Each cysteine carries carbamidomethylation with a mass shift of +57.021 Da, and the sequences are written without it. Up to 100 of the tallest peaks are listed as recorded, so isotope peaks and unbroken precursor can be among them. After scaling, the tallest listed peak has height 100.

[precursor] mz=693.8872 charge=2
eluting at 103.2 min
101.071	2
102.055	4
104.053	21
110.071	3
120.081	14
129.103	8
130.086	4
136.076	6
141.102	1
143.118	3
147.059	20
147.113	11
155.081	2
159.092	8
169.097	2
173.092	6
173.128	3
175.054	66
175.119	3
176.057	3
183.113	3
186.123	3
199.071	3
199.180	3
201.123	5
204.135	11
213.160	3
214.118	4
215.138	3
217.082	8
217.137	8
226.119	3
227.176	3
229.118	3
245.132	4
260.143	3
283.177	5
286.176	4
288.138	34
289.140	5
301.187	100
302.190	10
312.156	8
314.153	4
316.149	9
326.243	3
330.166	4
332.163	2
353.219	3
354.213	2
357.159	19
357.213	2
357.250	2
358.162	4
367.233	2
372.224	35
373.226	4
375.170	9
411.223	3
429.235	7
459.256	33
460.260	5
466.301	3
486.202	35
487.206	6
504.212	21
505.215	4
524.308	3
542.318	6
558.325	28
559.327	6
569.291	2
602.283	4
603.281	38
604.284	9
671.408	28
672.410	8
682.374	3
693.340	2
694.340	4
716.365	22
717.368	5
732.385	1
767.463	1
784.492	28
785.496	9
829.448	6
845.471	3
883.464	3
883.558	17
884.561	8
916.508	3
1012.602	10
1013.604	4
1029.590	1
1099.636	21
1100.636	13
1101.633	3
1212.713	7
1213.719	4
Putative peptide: [Carbamyl]-MLSEVLLVSAPGK
Certainty: very strong
PTMs: carbamylation on the N-terminus | Theoretical neutral mass: 1385.7588 Da | Share of listed intensity explained: 87% | Backbone bonds with an ion: 12 of 12 | From protein: Mevalonate kinase (MVK, Q03426) | Protein's organism: Homo sapiens | Measured neutral mass: 1385.760 Da
Peak assignments: Imm-E at 102.055; Imm-M at 104.053; y1-18 at 129.103; y1-17 at 130.086; internal AP-28 at 141.102; a1 at 147.059; y1 at 147.113; internal PG at 155.081; internal AP at 169.097; internal LS-28 at 173.128; b1 at 175.054; b1 iso1 at 176.057; internal LS-18 at 183.113; y2-18 at 186.123; internal SE-18 at 199.071; internal LL-28 at 199.180; internal LS at 201.123; y2 at 204.135; internal VL at 213.160; internal SE at 217.082; internal APG at 226.119; internal LL at 227.176; internal EV at 229.118; a2 at 260.143; y3-18 at 283.177; b2 at 288.138; b2 iso1 at 289.140; y3 at 301.187; y3 iso1 at 302.190; internal LSE-18 at 312.156; internal SEV at 316.149; internal VLL at 326.243; internal LSE at 330.166; y4-18 at 354.213; b3-18 at 357.159; b3-18 iso1 at 358.162; y4 at 372.224; y4 iso1 at 373.226; b3 at 375.170; internal LSEV at 429.235; y5 at 459.256; y5 iso1 at 460.260; b4-18 at 486.202; b4-18 iso1 at 487.206; b4 at 504.212; b4 iso1 at 505.215; y6 at 558.325; y6 iso1 at 559.327; b5 at 603.281; b5 iso1 at 604.284; y7 at 671.408; y7 iso1 at 672.410; b6 at 716.365; b6 iso1 at 717.368; y8-17 at 767.463; y8 at 784.492; y8 iso1 at 785.496; b7 at 829.448; y9 at 883.558; y9 iso1 at 884.561; y10 at 1012.602; y10 iso1 at 1013.604; y11 at 1099.636; y11 iso1 at 1100.636; y11 iso2 at 1101.633; y12 at 1212.713; y12 iso1 at 1213.719

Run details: The sample under study is from Homo sapiens. Sample conditions: material: kidney tissue; method: LC-MS/MS, Q Exactive HF. enzyme=trypsin. Note that fragmentation was by HCD.